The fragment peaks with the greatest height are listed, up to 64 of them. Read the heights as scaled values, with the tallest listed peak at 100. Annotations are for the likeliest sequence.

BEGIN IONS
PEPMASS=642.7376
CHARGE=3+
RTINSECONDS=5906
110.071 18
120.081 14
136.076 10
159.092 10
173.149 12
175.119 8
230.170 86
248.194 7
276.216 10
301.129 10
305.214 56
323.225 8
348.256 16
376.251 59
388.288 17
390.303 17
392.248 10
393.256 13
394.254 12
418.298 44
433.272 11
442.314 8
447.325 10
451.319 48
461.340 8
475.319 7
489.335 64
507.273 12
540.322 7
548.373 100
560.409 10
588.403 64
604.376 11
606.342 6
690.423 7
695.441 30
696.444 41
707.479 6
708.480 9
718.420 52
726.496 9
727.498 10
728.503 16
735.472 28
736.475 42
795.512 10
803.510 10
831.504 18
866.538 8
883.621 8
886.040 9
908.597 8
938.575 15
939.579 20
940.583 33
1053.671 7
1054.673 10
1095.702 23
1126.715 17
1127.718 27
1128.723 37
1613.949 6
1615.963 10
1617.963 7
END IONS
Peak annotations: 159.092 immonium W, 305.214 cleaved tag, 390.303 a1, 418.298 b1, 442.314 y2(2+), 451.319 y1, 604.376 b2, 690.423 a3, 718.420 b3, 803.510 a4, 831.504 b4, 883.621 y2, 1095.702 y4
Best candidate: (tmtpro)-LWNIPDK(tmtpro)K(tmtpro) (very strong)
Molecular formula: C72[13C]21H151N15[15N]6O21
Calculated monoisotopic mass: 1925.1920 Da
Precursor error: -0.5 ppm
Intensity explained: 23%
Protein match: WD repeat-containing protein 44 (WDR44, Q5JSH3)

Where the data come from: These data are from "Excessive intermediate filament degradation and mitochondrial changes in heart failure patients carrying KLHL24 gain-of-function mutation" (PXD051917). Origin (species): Homo sapiens. The proteins underwent trypsin digestion. The mass spectrometer used was Orbitrap Exploris 480, with HCD as the fragmentation method.